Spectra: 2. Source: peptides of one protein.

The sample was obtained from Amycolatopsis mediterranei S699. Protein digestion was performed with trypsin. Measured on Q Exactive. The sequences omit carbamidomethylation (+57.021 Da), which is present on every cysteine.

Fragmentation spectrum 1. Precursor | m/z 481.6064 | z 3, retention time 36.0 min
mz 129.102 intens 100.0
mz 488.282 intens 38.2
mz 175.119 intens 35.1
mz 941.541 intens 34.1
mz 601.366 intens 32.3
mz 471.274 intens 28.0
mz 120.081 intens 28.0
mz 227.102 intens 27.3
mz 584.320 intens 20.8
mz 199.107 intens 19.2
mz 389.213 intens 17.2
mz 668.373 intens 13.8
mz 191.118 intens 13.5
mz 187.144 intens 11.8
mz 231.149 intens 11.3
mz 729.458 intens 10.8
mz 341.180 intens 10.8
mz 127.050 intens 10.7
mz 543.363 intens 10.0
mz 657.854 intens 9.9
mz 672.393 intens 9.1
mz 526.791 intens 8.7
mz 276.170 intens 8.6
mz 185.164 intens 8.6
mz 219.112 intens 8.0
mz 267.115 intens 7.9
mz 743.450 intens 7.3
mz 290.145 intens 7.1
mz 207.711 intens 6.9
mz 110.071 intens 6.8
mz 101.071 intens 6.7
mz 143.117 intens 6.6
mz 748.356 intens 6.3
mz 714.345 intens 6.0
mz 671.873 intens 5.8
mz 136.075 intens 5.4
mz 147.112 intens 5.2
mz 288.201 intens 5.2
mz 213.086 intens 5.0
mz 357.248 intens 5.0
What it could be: {"KFPEPDKLVVDR": 0.99}
Fragment annotation:
120.081 → imm F
175.119 → y1+
199.107 → internal PE-CO
213.086 → internal PD
227.102 → internal PE
276.170 → b2+
290.145 → y2+
341.180 → internal PDK
389.213 → y3+
471.274 → y8++
488.282 → y4+
526.791 → y9-H2O++
584.320 → y10++
601.366 → y5+
657.854 → y11++
714.345 → b6+
729.458 → y6+
941.541 → y8+

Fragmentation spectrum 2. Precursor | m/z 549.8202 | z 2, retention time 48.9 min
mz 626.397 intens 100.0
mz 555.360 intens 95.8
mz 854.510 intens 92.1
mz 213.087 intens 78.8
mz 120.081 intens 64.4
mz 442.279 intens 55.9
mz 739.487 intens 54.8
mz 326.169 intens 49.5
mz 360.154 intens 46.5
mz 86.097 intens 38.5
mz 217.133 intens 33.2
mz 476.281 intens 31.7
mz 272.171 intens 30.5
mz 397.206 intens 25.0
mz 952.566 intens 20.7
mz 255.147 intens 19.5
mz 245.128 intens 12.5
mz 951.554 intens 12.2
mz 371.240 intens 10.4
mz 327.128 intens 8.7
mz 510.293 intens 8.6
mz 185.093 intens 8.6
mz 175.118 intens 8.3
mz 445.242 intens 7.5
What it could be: {"FPDLALAVPR": 0.99}
Fragment annotation:
86.097 → imm L/I
120.081 → imm F
175.118 → y1+
185.093 → internal PD-CO
213.087 → internal PD
217.133 → a2+
245.128 → b2+
255.147 → y2-NH3+
272.171 → y2+
326.169 → internal PDL
360.154 → b3+
371.240 → y3+
397.206 → internal PDLA
442.279 → y4+
476.281 → y9++
510.293 → internal PDLAL
555.360 → y5+
626.397 → y6+
739.487 → y7+
854.510 → y8+
951.554 → y9+

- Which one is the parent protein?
  Cytochrome P450 (RAM_03315, A0A9R0NR81).

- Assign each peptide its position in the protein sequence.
  KFPEPDKLVVDR (343-354), FPDLALAVPR (393-402).

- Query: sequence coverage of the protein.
  The covered part amounts to 22 of 424 residues (5%).